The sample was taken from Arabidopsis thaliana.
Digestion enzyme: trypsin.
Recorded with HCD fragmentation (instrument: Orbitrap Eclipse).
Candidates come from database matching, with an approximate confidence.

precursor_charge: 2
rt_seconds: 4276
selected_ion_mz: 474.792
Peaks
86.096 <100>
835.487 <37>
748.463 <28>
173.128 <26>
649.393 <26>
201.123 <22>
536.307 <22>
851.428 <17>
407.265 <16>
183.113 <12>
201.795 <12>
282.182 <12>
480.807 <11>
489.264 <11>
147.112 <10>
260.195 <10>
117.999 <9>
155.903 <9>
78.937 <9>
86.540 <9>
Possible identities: {"LSVLEFLK": 0.99}
Modifications: none | Molecular formula: C46H77N9O12 | Observed mass: 947.569 Da | Order taken from the database: none
Peak annotations:
147.112  y(1)
260.195  y(2)
407.265  y(3)
536.307  y(4)
649.393  y(5)
748.463  y(6)
835.487  y(7)
201.123  b(2)
183.113  b(2)-H2O
282.182  b(3)-H2O
173.128  a(2)
86.096  immonium L/I